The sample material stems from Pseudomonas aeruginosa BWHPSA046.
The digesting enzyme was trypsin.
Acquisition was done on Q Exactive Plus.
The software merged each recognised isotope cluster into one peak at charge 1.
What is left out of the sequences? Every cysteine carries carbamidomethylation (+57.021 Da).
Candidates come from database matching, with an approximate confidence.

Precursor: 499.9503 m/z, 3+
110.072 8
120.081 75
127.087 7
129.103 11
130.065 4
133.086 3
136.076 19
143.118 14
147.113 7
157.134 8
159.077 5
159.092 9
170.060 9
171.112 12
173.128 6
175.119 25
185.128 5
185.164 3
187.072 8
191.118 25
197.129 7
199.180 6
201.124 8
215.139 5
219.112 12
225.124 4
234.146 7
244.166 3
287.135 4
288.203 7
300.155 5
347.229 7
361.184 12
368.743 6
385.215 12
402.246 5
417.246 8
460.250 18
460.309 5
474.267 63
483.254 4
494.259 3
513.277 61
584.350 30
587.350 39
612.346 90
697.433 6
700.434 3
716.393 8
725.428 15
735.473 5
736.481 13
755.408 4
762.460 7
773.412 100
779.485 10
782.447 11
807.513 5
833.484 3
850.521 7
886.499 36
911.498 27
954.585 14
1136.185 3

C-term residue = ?
Arginine [R].

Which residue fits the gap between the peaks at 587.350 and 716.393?
Measured gap 129.043 versus residue mass 129.043: a match to glutamate (E).

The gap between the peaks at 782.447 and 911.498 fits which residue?
Gap 129.051: glutamate (E), residue mass 129.043.

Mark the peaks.
y1 at 175.119, y3 at 417.246, y4 at 474.267, y5 at 587.350, y6 at 716.393, y7 at 773.412, y8 at 886.499, b3 at 385.215, b4 at 513.277, b5 at 612.346, b6 at 725.428, b7 at 782.447, b8 at 911.498, y2-NH3 at 287.135, y7-H2O at 755.408, b2-NH3 2+ at 127.087, a5 at 584.350, a6 at 697.433, internal-IG-CO at 143.118, internal-GE-CO at 159.077, internal-IG at 171.112, internal-GE at 187.072, internal-IGE at 300.155

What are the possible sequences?
* RLDQVIGELGLER	high, 99%

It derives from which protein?
AMB antimetabolite synthetase AmbE (ambE, Q9I1H3), residues 1075 to 1087.

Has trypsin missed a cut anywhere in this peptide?
Yes; the enzyme missed 1, after R1.